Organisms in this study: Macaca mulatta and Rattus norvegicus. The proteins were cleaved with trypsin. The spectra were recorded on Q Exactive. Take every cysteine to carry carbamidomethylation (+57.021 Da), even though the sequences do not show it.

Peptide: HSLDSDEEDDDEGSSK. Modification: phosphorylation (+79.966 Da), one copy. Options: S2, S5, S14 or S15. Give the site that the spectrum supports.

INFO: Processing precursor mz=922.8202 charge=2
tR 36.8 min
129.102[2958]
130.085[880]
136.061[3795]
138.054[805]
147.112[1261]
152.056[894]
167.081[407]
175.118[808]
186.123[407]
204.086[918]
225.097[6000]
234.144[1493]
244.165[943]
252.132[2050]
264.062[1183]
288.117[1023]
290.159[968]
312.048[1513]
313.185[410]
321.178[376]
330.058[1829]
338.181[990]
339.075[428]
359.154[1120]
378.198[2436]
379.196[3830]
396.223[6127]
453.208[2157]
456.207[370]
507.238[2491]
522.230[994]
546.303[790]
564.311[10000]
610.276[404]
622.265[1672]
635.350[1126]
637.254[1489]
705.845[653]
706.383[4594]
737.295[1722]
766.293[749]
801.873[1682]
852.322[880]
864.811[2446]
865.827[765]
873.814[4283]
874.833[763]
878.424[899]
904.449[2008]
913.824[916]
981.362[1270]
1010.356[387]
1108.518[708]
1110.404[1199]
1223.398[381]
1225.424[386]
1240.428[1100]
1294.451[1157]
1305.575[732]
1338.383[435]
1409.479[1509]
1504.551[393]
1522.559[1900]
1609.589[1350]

When tested against b2 at 225.097, b3 at 338.181 and b4 at 453.208, the placement at S5 holds and the placement at S2 does not. For y4 at 378.198, y5 at 507.238 and y7 at 737.295, S5 gives a match and placement on S14 gives none. Looking at y4 at 378.198, y5 at 507.238 and y7 at 737.295, the match is with S5, not with S15. Result: site S5, HSLDS[Phospho]DEEDDDEGSSK.

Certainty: 99%
Fragment ions:
129.102: y1-H2O
130.085: y1-NH3
147.112: y1
225.097: b2
234.144: y2
321.178: y3
338.181: b3
378.198: y4
453.208: b4
507.238: y5
522.230: b5-H3PO4
622.265: y6
637.254: b6-H3PO4
737.295: y7
766.293: b7-H3PO4
852.322: y8
913.824: precursor-H2O²⁺
981.362: y9
1010.356: b9-H3PO4
1110.404: y10
1225.424: y11
1240.428: b11-H3PO4
1294.451: y12-H3PO4
1338.383: b11
1409.479: y13-H3PO4
1522.559: y14-H3PO4
1609.589: y15-H3PO4